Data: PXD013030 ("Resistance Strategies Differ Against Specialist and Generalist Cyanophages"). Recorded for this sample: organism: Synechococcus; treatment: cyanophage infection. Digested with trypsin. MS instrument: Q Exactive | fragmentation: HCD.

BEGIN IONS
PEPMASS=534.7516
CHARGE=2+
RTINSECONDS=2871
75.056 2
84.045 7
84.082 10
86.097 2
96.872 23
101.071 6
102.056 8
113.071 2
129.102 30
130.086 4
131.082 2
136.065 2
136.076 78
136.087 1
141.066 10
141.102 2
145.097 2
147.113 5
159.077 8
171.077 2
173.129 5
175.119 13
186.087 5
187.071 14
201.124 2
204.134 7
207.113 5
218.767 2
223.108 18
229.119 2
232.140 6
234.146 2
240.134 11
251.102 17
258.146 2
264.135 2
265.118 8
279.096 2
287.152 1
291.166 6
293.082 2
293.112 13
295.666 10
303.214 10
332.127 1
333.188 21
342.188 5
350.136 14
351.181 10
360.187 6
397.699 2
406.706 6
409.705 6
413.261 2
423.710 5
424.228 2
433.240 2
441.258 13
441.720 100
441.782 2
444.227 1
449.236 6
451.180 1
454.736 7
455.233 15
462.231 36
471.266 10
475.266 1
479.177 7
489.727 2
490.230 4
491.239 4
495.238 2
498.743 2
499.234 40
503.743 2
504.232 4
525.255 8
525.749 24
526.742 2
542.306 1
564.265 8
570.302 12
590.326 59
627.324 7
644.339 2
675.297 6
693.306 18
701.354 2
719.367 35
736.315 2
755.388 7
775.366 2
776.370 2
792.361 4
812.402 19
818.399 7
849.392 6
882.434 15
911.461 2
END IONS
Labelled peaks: {"175.119": "y1", "232.140": "y2", "333.188": "y3", "462.231": "y4", "590.326": "y5", "295.666": "y5 2+", "719.367": "y6", "360.187": "y6 2+", "882.434": "y7", "441.720": "y7 2+", "499.234": "y8 2+", "187.071": "b2", "350.136": "b3", "479.177": "b4", "736.315": "b6", "223.108": "y4-NH3 2+", "287.152": "y5-NH3 2+", "701.354": "y6-H2O", "351.181": "y6-H2O 2+", "490.230": "y8-H2O 2+", "332.127": "b3-H2O", "159.077": "a2", "451.180": "a4", "525.749": "p-H2O 2+", "240.134": "int(EK-H2O)", "251.102": "int(DY-CO)", "258.146": "int(EK)", "265.118": "int(YE-CO)", "279.096": "int(DY)", "293.112": "int(YE)", "84.045": "imm. E-H2O", "84.082": "imm. K-NH3", "102.056": "imm. E", "136.076": "imm. Y"}
Top candidate: ADYEKETGR, 99%
Modifications: none
Elemental formula: C44H69N13O18
Calculated mass: 1067.4884 Da
Precursor mass error: +0.3 ppm
Intensity explained: 63%
Backbone bonds with an ion: 8 of 8
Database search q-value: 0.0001
Observed mass: 1067.489 Da
Order not shown by the fragments: none